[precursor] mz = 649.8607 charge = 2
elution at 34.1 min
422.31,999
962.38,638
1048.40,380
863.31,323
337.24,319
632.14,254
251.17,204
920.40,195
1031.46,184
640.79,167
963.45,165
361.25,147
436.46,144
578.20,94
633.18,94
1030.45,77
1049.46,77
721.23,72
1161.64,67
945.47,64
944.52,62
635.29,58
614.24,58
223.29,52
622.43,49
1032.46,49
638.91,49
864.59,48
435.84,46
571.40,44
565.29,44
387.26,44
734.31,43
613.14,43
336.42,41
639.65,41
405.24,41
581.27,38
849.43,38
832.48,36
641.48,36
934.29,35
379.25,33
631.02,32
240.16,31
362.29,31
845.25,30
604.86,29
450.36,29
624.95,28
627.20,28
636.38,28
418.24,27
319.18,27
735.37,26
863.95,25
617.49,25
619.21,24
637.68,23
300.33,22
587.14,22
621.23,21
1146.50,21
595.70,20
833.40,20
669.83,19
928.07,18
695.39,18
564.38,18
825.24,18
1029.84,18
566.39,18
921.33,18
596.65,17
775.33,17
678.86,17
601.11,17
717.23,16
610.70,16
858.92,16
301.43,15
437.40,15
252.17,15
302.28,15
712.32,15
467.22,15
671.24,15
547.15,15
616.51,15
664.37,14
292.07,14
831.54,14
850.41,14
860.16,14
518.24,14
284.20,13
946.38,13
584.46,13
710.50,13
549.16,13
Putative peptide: HLQAQGVEVPSK[Label:13C(6)] (confidence 0.99)
PTMs: a heavy SILAC label on K12 | Formula: C50[13C]6H93N17O18 | Theoretical neutral mass: 1297.7086 Da | Precursor error: -1.3 ppm | Protein's organism: Mus musculus | Order not fixed by the main ion series: none
Annotation: [(240.16, "y2 +SK[Label:13C(6)]"), (337.24, "y3 +P"), (436.46, "y4 +V"), (565.29, "y5 +E"), (721.23, "y7 +GV"), (849.43, "y8 +Q"), (920.40, "y9 +A"), (1048.40, "y10 +Q"), (1161.64, "y11 +L"), (251.17, "b2 +HL"), (379.25, "b3 +Q"), (578.20, "b5 +AQ"), (635.29, "b6 +G"), (734.31, "b7 +V"), (863.31, "b8 +E"), (962.38, "b9 +V"), (1146.50, "b11 +PS"), (319.18, "y3-H2O"), (418.24, "y4-H2O"), (1030.45, "y10-H2O"), (845.25, "b8-H2O"), (944.52, "b9-H2O"), (945.47, "b9-NH3"), (361.25, "b3-H2O or y7++"), (1031.46, "y10-NH3 or a10"), (640.79, "prec-H2O++"), (437.40, "y4 iso1"), (566.39, "y5 iso1"), (636.38, "b6 iso1"), (735.37, "b7 iso1"), (850.41, "y8 iso1"), (921.33, "y9 iso1"), (946.38, "b9-NH3 iso1"), (963.45, "b9 iso1"), (1049.46, "y10 iso1")]

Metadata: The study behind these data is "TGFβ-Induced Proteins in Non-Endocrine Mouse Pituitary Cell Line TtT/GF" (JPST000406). The sample was obtained from Mus musculus. Experimental condition: strain: TtT/GF; material: cultured cells; silac mix: vehicle (light) and SB431542 TGFβ receptor I inhibitor (heavy); fraction: fraction 12. Proteins were proteolysed with trypsin. Mass spectrometer: LTQ Orbitrap. The fragment scans are low resolution (about ±0.5 m/z).